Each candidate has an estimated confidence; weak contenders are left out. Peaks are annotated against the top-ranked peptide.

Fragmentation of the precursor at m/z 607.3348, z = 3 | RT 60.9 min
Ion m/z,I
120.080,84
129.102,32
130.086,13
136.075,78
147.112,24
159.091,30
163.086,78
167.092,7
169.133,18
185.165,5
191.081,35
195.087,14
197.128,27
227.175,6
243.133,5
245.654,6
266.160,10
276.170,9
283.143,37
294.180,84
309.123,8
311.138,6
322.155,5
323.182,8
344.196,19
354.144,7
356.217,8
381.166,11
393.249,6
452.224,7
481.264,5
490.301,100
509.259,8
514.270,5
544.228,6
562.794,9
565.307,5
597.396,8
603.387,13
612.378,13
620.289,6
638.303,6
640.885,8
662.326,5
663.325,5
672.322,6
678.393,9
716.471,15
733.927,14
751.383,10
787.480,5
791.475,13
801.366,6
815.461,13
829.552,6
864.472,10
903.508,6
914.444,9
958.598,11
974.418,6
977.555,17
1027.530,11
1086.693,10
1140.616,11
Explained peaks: {"147.112": "y1", "294.180": "y2", "393.249": "y3", "197.128": "y3²⁺", "490.301": "y4", "245.654": "y4²⁺", "603.387": "y5", "716.471": "y6", "829.552": "y7", "958.598": "y8", "1086.693": "y9", "612.378": "y10²⁺", "640.885": "y11²⁺", "733.927": "y12²⁺", "815.461": "y13²⁺", "191.081": "b1", "354.144": "b2", "129.102": "y1-H2O", "130.086": "y1-NH3", "276.170": "y2-H2O", "974.418": "b7-NH3", "163.086": "a1", "167.092": "internal-GH-CO", "195.087": "internal-GH", "227.175": "internal-IL", "243.133": "internal-EI", "266.160": "internal-HK", "323.182": "internal-GHK", "344.196": "internal-PVF", "356.217": "internal-EIL", "381.166": "internal-WGH", "452.224": "internal-GHKE", "509.259": "internal-WGHK", "544.228": "internal-YWGH", "120.080": "imm F", "136.075": "imm Y", "159.091": "imm W"}
Possible sequences:
1. [Carbamyl]-FYWGHKEILIPVFK (99%)
Mods: carbamylation on the N-terminus
Calculated mass: 1818.9821 Da
Mass error: +0.3 ppm
Order not fixed by the main ion series: none

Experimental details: The sample under study is from Homo sapiens. Conditions of this sample: clinical group: histologically normal; time: fetal; material: testis; extract: basic reversed-phase peptide fractionation; method: basic reversed-phase fractionation, LTQ Orbitrap Elite; fraction: 03. Digest: trypsin. Fragmentation = HCD.